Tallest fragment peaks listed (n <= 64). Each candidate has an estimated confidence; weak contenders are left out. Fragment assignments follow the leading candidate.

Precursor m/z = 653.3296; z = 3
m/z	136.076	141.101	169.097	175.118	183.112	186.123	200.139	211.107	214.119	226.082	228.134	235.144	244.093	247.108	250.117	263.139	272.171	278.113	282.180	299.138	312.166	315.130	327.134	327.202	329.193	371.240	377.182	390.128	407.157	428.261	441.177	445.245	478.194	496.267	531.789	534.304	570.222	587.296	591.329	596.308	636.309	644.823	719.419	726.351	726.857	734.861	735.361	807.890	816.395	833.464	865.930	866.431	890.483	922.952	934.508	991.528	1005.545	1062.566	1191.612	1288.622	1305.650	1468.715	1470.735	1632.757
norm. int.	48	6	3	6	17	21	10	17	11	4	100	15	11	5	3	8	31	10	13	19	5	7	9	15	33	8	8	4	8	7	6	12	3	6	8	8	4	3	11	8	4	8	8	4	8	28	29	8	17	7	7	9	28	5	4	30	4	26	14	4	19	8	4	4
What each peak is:
175.118	y_1
272.171	y_2
371.240	y_3
186.123	y_3²⁺
534.304	y_4
719.419	y_5
833.464	y_6
890.483	y_7
991.528	y_8
496.267	y_8²⁺
1062.566	y_9
531.789	y_9²⁺
1191.612	y_10
596.308	y_10²⁺
1305.650	y_11
1468.715	y_12
734.861	y_12²⁺
816.395	y_13²⁺
865.930	y_14²⁺
922.952	y_15²⁺
228.134	b_2
327.202	b_3
587.296	y_10-H2O²⁺
1288.622	y_11-NH3
644.823	y_11-NH3²⁺
726.351	y_12-NH3²⁺
807.890	y_13-NH3²⁺
211.107	b_2-NH3
636.309	b_5-NH3
200.139	a_2
214.119	internal NV
226.082	internal NE-H2O
235.144	internal VY-CO
244.093	internal NE
250.117	internal YN-CO
263.139	internal VY
278.113	internal YN
299.138	internal YY-CO
315.130	internal NEA
327.134	internal YY
377.182	internal NVY
407.157	internal YNE
441.177	internal YYN
478.194	internal YNEA
570.222	internal YYNE
136.076	imm Y
735.361	y_12²⁺ M+1
866.431	y_14²⁺ M+1
Sequences that fit:
1) INVYYNEATGNK(cam)YVPR, low

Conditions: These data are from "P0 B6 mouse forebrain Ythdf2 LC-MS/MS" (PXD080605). The material is from Mus musculus. Forebrain lysate co-immunoprecipitated with Ythdf2 antibody or IgG on Protein A/G Dynabeads; SDS-PAGE, in-gel reduction, alkylation and trypsin/Lys-C digestion; C18 cleanup; nanoLC (PepMap C18, 50 cm) on a Q Exactive Plus. The sample: strain: C57BL/6; material: forebrain; time: postnatal day 0; genotype: Mettl14 conditional knockout (Nestin-Cre); treatment: Ythdf2 antibody pull-down; extract: co-immunoprecipitation, in-gel digest. Protease used: trypsin. Spectra were acquired by HCD fragmentation; the instrument was Q Exactive Plus.